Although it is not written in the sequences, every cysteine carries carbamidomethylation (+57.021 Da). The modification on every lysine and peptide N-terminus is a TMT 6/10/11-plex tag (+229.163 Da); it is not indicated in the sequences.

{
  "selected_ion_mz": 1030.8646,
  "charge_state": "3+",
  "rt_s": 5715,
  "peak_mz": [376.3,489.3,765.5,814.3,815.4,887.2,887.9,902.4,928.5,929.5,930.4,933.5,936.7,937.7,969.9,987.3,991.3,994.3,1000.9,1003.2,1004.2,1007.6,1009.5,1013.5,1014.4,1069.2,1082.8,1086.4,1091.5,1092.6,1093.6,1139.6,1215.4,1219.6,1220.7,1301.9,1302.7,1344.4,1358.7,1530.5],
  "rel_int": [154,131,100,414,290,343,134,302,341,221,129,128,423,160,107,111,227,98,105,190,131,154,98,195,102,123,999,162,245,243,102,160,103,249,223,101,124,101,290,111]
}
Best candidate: DLPTADLMQEWGDAVQYNPDIIK (0.90)
Modifications: only the fixed ones; Calculated mass: 3089.5785 Da; Mass error: -2.1 ppm; Order taken from the database: D1-M8, Q9-W11, G12-A14, P19-I21
Peaks accounted for: y1 376.3 | y2 489.3 | b11^2 765.5 | y5 814.3 | b14^2 887.2 | y6 928.5 | y6 iso1 929.5 | b15^2 936.7 | b16-18^2 991.3 | b16^2 1000.9 | y15^2 1003.2 | b8 1086.4 | y7 1091.5 | y8 1219.6 | y8 iso1 1220.7 | b21^2 1301.9

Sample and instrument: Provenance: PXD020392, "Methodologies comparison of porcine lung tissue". Species: Sus scrofa domesticus. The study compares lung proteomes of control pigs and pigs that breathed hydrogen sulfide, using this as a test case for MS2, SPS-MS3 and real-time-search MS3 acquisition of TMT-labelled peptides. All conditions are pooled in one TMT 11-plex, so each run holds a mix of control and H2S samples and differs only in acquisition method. Cleavage enzyme: trypsin. Mass spectrometer Orbitrap Fusion Lumos, fragmentation CID. The fragment scans are low resolution (about ±0.5 m/z).